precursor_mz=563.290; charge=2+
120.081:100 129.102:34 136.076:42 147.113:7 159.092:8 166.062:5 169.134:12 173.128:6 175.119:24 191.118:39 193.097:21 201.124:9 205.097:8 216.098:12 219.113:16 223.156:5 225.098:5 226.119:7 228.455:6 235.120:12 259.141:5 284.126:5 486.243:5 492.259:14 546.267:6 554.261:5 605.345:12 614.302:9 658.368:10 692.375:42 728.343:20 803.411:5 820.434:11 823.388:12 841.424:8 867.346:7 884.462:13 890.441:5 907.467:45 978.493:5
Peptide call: AFSQSICLTR [0.99]
PTMs: none | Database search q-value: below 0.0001 | From protein: Zinc finger protein 501 (ZNF501, Q96CX3) | Location: 142-151 | Protein's organism: Homo sapiens | Observed mass: 1124.565 Da
Peak labels:
- imm(F), 120.081
- internal SI-CO, 173.128
- y1, 175.119
- a2, 191.118
- internal SI, 201.124
- internal SQ, 216.098
- b2, 219.113
- y2-NH3, 259.141
- y4, 492.259
- y5, 605.345
- y6, 692.375
- y7-NH3, 803.411
- y7, 820.434
- y8-NH3, 890.441
- y8, 907.467

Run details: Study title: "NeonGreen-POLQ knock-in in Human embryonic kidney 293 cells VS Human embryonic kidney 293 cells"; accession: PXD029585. Species: Homo sapiens. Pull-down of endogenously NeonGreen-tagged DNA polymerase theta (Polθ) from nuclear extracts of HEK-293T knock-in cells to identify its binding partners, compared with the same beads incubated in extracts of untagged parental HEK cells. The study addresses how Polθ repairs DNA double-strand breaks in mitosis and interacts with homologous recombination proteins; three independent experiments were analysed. Experimental condition: strain: HEK-293T; material: nuclear extract; extract: mNeonGreen-Trap immunoprecipitation. Proteolysis was carried out with trypsin. Spectra from Orbitrap Exploris 480, fragmentation method HCD.